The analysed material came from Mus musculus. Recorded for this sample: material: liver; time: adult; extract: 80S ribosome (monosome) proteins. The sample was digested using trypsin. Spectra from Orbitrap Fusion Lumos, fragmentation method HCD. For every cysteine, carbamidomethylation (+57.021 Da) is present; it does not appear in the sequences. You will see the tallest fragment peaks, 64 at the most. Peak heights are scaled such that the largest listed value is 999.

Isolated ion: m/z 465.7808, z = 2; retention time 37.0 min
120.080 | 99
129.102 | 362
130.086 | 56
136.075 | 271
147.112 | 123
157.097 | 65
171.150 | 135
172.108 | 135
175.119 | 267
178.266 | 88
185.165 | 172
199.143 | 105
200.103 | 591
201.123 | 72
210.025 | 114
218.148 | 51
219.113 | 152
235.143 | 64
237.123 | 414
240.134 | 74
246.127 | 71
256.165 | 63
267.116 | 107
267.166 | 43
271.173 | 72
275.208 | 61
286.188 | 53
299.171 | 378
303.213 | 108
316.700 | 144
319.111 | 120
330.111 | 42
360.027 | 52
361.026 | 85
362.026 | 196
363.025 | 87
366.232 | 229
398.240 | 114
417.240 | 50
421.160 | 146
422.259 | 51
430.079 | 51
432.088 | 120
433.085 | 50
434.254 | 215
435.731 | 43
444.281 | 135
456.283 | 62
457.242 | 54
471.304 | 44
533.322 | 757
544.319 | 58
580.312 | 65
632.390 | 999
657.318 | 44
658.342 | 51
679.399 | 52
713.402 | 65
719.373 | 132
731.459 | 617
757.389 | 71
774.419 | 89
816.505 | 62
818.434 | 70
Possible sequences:
1. [Carbamyl]-GVVVVMKR	85%
2. something else	15%
Mass error: -1.1 ppm; Intensity explained: 52%; Organism: Mus musculus; Precursor neutral mass: 929.547 Da; Residues whose order the peaks leave open: G1-V2
Fragment annotation:
y1: 175.119
y2: 303.213
y3: 434.254
y4: 533.322
y4²⁺: 267.166
y5: 632.390
y5²⁺: 316.700
y6: 731.459
y6²⁺: 366.232
b2: 200.103
b3: 299.171
b4: 398.240
y2-NH3: 286.188
a2: 172.108
a3: 271.173
internal-VV-CO: 171.150
internal-VV: 199.143